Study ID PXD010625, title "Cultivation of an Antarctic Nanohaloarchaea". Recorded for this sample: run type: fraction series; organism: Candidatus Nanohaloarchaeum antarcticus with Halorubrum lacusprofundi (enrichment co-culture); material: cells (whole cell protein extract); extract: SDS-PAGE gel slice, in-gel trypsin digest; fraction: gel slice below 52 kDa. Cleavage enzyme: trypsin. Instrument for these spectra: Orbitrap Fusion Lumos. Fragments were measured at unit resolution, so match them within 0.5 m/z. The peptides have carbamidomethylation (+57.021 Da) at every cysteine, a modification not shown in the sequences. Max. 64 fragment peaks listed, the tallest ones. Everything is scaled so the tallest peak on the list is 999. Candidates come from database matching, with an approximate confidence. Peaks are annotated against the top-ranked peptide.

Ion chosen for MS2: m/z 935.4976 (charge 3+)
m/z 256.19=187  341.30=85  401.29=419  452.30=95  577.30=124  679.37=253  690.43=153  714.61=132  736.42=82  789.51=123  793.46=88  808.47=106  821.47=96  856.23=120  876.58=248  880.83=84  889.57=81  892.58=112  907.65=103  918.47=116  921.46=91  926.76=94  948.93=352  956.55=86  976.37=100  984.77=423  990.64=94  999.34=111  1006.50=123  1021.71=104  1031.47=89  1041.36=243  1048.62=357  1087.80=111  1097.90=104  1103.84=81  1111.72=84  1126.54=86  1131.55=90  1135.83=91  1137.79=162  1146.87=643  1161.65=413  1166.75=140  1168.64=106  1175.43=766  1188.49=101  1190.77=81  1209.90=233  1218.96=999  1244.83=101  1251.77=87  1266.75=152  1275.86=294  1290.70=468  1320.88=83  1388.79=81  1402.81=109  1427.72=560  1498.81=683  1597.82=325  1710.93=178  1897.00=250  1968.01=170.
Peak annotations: 577.30 [y5], 690.43 [y6 +I], 789.51 [y7 +V], 876.58 [y8 +S], 1048.62 [y10 +TA], 1161.65 [y11 +L], 1290.70 [y12 +E], 1427.72 [y13 +H], 714.61 [y13^2+], 1498.81 [y14 +A], 1597.82 [y15 +V], 1710.93 [y16 +L], 856.23 [y16^2+], 1897.00 [y18 +GE], 948.93 [y18^2+], 1968.01 [y19 +A], 984.77 [y19^2+], 1041.36 [y20^2+ +L], 1097.90 [y21^2+ +N], 1146.87 [y22^2+ +P], 1175.43 [y23^2+ +G], 1218.96 [y24^2+ +S], 256.19 [b3 +VGV], 1031.47 [y10-NH3], 1137.79 [y22-H2O^2+], 1209.90 [y24-H2O^2+], 341.30 [a4]
Candidate sequences:
* VGVLSGPNLAGELVAHELTASVIASEDR	99%
Elemental formula: C121H202N34O42; Mass error: -0.2 ppm; Matched intensity: 67%; Cleavages seen: 19 of 27; Precursor neutral mass: 2803.471 Da